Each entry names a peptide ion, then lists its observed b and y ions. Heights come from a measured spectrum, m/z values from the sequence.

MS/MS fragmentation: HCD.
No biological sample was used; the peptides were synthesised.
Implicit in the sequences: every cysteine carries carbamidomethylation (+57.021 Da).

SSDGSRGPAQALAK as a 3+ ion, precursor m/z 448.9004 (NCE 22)
629.331:24 y13^2
585.815:100 y12^2
528.301:29 y11^2
499.791:3 y10^2
402.271:1 y4
290.098:2 b3
218.150:1 y2
175.071:16 b2
147.113:1 y1

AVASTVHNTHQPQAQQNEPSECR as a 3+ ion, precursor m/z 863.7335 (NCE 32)
1571.687:4 y13
1443.628:68 y12
1346.575:4 y11
1218.517:38 y10
1210.044:18 y21^2
1174.525:12 y20^2
1146.565:43 b11
1131.009:6 y19^2
1080.485:8 y18^2
1030.951:27 y17^2
1019.421:34 y8
1018.506:25 b10
971.462:9 b18^2
962.422:8 y16^2
906.940:4 b17^2
891.362:40 y7
881.448:12 b9
854.876:5 y14^2
849.919:4 b16^2
785.890:12 b15^2
780.400:7 b8
777.320:45 y6
722.318:41 y12^2
721.860:11 b14^2
686.342:16 b13^2
666.357:14 b7
648.277:100 y5
622.313:4 b12^2
573.786:33 b11^2
551.224:6 y4
509.757:10 b10^2
464.192:6 y3
430.230:5 b5
335.150:31 y2
329.182:2 b4
324.642:2 y5^2
242.150:18 b3
175.119:8 y1
171.113:49 b2

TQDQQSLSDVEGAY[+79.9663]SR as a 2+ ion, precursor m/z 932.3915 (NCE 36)
1634.669:2 y14
1263.525:47 y11
1176.493:28 y10
1063.409:76 y9
976.377:27 y8
861.350:67 y7
762.282:21 y6
633.239:100 y5
601.258:7 b5
576.218:11 y4
505.181:23 y3
473.199:13 b4
345.140:31 b3
262.151:14 y2
230.114:55 b2
175.119:16 y1